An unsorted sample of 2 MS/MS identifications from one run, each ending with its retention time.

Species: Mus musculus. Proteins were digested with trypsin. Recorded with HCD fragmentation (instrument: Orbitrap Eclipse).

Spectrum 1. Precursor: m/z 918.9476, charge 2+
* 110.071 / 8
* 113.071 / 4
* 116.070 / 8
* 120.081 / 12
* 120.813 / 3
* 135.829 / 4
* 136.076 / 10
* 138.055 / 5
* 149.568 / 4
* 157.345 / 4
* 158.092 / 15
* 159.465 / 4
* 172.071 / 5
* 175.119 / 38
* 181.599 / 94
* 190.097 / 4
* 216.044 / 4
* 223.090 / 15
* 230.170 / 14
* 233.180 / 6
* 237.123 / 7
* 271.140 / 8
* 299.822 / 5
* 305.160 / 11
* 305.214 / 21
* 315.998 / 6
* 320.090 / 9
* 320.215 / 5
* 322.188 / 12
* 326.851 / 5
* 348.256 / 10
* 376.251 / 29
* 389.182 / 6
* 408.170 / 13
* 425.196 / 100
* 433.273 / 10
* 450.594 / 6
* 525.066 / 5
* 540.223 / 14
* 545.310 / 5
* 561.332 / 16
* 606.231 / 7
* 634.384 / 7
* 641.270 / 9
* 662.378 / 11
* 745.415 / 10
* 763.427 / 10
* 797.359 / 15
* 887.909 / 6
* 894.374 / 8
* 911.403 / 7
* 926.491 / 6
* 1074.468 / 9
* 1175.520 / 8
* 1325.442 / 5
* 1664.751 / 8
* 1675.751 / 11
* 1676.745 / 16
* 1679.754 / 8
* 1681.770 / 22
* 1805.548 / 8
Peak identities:
175.119 → y1 +R
322.188 → y2 +F
425.196 → y3 +C
540.223 → y4 +D
641.270 → y5 +T
797.359 → y7 +GV
911.403 → y8 +N
1074.468 → y9 +Y
1175.520 → y10 +T
376.251 → b1 +(+304.21)-A
433.273 → b2 +G
561.332 → b3 +Q
662.378 → b4 +T
763.427 → b5 +T
926.491 → b6 +Y
158.092 → y1-NH3
305.160 → y2-NH3
408.170 → y3-NH3
894.374 → y8-NH3
745.415 → b5-H2O
348.256 → a1
634.384 → a4
172.071 → int NG
271.140 → int NGV
320.090 → int TDC
120.081 → immonium F
136.076 → immonium Y
305.214 → whole tag
Possible identities: {"(+304.21)-AGQTTYNGVTDCFR": 0.99}
Recorded at 62.2 min

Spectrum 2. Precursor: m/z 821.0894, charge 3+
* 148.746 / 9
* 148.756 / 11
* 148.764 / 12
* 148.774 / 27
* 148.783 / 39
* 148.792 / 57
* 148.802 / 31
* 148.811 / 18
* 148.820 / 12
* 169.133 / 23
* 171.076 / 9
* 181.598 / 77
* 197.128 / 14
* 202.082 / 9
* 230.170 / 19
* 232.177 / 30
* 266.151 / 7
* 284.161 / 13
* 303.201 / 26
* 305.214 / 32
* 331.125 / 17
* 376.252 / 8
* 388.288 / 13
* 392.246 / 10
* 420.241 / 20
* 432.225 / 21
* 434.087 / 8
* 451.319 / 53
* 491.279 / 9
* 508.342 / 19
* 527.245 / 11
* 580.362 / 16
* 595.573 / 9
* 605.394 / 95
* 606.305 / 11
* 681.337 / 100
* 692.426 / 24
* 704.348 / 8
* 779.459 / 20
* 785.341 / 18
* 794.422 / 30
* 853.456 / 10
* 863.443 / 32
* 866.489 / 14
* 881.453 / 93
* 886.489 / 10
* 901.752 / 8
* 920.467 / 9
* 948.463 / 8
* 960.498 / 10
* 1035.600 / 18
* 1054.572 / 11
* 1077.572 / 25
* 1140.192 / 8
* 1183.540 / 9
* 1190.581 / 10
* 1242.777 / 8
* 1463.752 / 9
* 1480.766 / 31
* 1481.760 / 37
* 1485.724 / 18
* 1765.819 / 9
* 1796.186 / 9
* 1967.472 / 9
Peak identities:
451.319 → y1 +K(+304.21)
508.342 → y2 +G
605.394 → y3 +P
303.201 → y3++
692.426 → y4 +S
779.459 → y5 +S
866.489 → y6 +S
1054.572 → y8 +ST
392.246 → b1 +(+304.21)-S
681.337 → b4 +SSD
794.422 → b5 +I
881.453 → b6 +S
1077.572 → b8 +PV
863.443 → b6-H2O
960.498 → b7-H2O
853.456 → a6
169.133 → int PV-CO
197.128 → int PV
202.082 → int SN
266.151 → int SPV-H2O
284.161 → int SPV
331.125 → int SNE
527.245 → int PVSNE
305.214 → whole tag
Possible identities: {"(+304.21)-SSSDISPVSNESTSSSPGK(+304.21)": 0.99}
Recorded at 39.4 min